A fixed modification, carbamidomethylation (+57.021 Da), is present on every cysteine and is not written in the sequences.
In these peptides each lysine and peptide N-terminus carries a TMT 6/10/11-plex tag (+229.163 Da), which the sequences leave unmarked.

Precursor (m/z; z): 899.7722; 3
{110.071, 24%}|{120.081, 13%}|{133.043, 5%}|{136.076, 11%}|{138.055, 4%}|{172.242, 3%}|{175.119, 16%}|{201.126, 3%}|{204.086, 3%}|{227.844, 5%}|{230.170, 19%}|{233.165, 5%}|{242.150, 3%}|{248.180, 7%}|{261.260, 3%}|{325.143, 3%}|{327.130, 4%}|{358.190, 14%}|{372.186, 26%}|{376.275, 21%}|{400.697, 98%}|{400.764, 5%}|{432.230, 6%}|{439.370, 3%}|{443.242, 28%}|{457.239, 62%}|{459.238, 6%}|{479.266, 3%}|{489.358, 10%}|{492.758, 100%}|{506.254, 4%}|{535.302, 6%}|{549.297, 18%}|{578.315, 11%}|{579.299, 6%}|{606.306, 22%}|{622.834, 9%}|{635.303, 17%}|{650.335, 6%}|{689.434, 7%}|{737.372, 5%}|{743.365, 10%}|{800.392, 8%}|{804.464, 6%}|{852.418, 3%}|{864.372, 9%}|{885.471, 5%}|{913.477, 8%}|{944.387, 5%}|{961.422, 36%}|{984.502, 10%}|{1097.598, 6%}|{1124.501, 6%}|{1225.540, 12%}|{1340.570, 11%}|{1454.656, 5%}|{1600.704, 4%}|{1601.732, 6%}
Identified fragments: y1 +R at 175.119, y4 +TTE at 506.254, y5 +E at 635.303, y7 +ND at 864.372, y8 +P at 961.422, y9 +Y at 1124.501, y10 +T at 1225.540, y11 +D at 1340.570, y13 +FL at 1600.704, b2 +DN at 459.238, b3 +F at 606.306, b4 +H at 743.365, b4++ at 372.186, b5 +G at 800.392, b5++ at 400.697, b6 +L at 913.477, b6++ at 457.239, b7 +A at 984.502, b7++ at 492.758, b8 +I at 1097.598, b8++ at 549.297, b9++ +F at 622.834, y8-NH3 at 944.387, a3 at 578.315, a6 at 885.471, int. GLA at 242.150, int. PND at 327.130, imm(H) at 110.071, imm(F) at 120.081, imm(Y) at 136.076, cleaved tag at 230.170
First choice: DNFHGLAIFLDTYPNDETTER
Estimated probability: 99%
Lower-ranked matches: none in contention
Chemical formula: C117[13C]4H178N29[15N]O40; Intensity explained: 76%; Protein match: Vesicular integral-membrane protein VIP36 (LMAN2, Q12907); Position in protein: 152-172; Neutral mass: 2696.295 Da

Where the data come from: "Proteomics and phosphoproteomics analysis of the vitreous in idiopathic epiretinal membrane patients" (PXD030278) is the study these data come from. The sample was sourced from Homo sapiens. Recorded for this sample: material: vitreous humor. Protease: trypsin. MS/MS on Orbitrap Exploris 480, fragmentation by HCD.